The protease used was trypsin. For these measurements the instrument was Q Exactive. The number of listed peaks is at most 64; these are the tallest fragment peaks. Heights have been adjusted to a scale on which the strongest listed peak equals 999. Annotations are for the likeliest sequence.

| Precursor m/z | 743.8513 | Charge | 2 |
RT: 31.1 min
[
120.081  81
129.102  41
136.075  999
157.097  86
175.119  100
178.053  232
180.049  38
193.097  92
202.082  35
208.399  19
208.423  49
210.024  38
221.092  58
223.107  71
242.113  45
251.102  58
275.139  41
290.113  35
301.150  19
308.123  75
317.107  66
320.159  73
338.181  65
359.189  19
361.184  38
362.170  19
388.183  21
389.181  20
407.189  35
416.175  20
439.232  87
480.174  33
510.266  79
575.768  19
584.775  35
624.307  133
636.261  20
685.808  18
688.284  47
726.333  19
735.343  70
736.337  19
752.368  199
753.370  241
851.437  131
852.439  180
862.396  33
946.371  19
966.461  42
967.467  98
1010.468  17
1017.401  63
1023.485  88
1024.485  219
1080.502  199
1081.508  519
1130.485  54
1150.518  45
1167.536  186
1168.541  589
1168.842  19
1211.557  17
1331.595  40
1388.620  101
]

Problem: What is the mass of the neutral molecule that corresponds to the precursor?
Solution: It is 1485.688 Da, since (m/z − 1.00728) × 2 gives that value.

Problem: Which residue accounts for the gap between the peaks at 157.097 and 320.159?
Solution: A residue mass of 163.063, that of tyrosine (Y), matches the observed gap of 163.062.

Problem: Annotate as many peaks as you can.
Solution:
- y_1 +R, 175.119
- y_2 +Y, 338.181
- y_3 +T, 439.232
- y_4 +A, 510.266
- y_5 +N, 624.307
- y_6 +Q, 752.368
- y_7 +V, 851.437
- y_8 +D, 966.461
- y_9 +G, 1023.485
- y_10 +G, 1080.502
- y_11 +S, 1167.536
- b_2 +VG, 157.097
- b_3 +Y, 320.159
- b_4 +S, 407.189
- b_7 +GGD, 636.261
- y_11-NH3, 1150.518
- y_13-NH3^2+, 685.808
- b_4-H2O, 389.181
- a_2, 129.102
- int(GY-CO), 193.097
- int(SGG), 202.082
- int(GY), 221.092
- int(YS-CO), 223.107
- int(YS), 251.102
- int(GYS-H2O), 290.113
- int(GYS), 308.123
- int(SGGD), 317.107
- imm(Y), 136.075

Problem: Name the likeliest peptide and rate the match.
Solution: VGYSGGDVQNATYR
Confidence: 0.99
Likely interfering peptide: STAVLAEEPDDGER (2+, m/z 744.85): b_4 359.189, y_3 361.184, y_6 688.284, y_8 946.371